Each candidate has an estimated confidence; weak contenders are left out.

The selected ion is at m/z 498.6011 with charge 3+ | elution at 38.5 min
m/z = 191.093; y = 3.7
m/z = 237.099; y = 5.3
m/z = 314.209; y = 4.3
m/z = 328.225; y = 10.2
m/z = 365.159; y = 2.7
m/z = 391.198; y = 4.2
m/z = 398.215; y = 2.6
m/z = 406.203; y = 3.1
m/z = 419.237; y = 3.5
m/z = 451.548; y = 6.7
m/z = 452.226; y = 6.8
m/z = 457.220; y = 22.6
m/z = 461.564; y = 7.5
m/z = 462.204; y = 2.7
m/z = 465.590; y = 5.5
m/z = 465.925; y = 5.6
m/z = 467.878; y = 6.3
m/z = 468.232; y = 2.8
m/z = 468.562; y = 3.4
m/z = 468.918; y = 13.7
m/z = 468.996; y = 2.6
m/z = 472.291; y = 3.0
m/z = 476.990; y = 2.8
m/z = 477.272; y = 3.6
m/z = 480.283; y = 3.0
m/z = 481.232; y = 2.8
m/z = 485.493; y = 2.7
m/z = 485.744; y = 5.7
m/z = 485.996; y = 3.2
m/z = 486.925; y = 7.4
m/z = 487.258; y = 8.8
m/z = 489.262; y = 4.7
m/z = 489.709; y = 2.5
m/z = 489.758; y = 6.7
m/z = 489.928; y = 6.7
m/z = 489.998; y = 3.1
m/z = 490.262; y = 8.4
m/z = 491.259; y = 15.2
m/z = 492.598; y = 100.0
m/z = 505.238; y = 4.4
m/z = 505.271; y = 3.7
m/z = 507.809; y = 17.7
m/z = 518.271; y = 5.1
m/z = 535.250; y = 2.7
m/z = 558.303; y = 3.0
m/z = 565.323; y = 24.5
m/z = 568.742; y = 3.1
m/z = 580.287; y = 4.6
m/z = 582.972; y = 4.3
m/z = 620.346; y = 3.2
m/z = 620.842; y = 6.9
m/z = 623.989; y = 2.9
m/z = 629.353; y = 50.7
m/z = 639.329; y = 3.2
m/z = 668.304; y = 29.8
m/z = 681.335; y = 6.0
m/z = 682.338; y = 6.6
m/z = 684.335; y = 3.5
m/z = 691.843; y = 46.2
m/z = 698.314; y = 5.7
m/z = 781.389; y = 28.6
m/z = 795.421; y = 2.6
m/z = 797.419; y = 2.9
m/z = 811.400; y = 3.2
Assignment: unknown
Neutral mass: 1492.781 Da

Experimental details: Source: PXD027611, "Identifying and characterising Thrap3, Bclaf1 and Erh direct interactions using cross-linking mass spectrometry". The sample originates from Mus musculus. Conditions of this sample: strain: mouse embryonic stem cells; material: nuclear extract; treatment: DSSO cross-linking; extract: anti-ARID1A immunoprecipitation, high-pH reversed-phase fractionated. Protease for the digest: trypsin. The peptide ions were fragmented by CID; the mass spectrometer was Orbitrap Fusion Lumos.